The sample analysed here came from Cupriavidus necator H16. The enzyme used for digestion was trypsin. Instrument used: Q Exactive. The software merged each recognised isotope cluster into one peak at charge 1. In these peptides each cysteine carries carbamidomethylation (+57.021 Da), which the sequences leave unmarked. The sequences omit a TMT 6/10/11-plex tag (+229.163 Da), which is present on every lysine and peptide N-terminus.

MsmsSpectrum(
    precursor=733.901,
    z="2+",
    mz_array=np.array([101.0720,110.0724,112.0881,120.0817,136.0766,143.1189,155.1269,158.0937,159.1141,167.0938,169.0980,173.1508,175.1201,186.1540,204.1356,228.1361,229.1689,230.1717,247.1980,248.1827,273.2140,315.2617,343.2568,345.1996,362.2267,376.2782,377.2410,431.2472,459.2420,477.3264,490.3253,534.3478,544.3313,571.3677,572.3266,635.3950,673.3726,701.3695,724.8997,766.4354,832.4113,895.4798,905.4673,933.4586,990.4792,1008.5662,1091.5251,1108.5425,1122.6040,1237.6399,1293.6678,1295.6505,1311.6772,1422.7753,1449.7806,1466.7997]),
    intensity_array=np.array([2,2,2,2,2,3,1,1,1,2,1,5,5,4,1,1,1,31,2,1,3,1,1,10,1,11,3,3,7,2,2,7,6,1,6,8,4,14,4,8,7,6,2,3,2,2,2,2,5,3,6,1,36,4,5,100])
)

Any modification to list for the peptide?
No, none to report.

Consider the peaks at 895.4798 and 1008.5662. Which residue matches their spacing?
The spacing comes out at 113.0864. That corresponds to leucine or isoleucine (L/I), residue mass 113.0841.

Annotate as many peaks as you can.
376.2782,y1 +K
477.3264,y2 +T
534.3478,y3 +G
635.3950,y4 +T
766.4354,y5 +M
895.4798,y6 +E
1008.5662,y7 +L
1122.6040,y8 +N
345.1996,b1 +D
459.2420,b2 +N
572.3266,b3 +L
701.3695,b4 +E
832.4113,b5 +M
933.4586,b6 +T
990.4792,b7 +G
1091.5251,b8 +T
431.2472,a2
544.3313,a3
673.3726,a4
905.4673,a6
724.8997,p-H2O^2
1466.7997,p
230.1717,cleaved tag

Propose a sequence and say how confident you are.
DNLEMTGTK
Posterior probability: 0.99
Runners-up: none

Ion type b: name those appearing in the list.
b1, b2, b3, b4, b5, b6, b7 and b8.

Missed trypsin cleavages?
None present.

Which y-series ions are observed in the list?
y1, y2, y3, y4, y5, y6, y7 and y8.